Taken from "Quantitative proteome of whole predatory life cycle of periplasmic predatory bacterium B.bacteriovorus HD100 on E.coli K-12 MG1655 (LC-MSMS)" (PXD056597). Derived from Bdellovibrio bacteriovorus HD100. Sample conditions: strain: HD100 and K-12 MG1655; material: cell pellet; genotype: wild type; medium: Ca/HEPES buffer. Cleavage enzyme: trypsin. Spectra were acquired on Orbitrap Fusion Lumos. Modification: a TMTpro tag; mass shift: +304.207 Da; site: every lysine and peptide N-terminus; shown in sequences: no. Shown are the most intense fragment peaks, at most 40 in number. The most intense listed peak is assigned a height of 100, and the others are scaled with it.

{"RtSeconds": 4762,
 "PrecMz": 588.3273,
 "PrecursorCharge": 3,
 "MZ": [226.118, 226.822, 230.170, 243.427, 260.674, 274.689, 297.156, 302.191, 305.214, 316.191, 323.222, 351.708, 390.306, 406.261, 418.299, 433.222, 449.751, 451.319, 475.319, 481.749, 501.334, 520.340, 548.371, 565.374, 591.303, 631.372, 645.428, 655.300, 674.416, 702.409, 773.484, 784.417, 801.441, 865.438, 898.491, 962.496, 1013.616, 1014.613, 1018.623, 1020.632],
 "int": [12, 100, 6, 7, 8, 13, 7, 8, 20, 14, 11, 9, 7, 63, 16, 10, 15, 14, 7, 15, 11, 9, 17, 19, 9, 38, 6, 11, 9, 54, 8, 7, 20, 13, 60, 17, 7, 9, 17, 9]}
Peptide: TPQAVPPIWFM[Oxidation]R
Certainty: 99%
Alternative assignments: none found
Modified residues: oxidation on M11; Elemental formula: C77[13C]7H128N18[15N]2O19S; Theoretical neutral mass: 1761.9561 Da; Mass error: +2.3 ppm; Share of listed intensity explained: 52%; Cleavages seen: 6 of 11; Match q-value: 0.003; Precursor neutral mass: 1761.960 Da
Identified fragments:
297.156	int(PQA)
305.214	cleaved tag
406.261	b1
433.222	y6++
449.751	y7-CH4SO++
475.319	a2
481.749	y7++
591.303	y4-CH4SO
631.372	b3
655.300	y4
674.416	a4
702.409	b4
801.441	y6-CH4SO
865.438	y6
898.491	y7-CH4SO
962.496	y7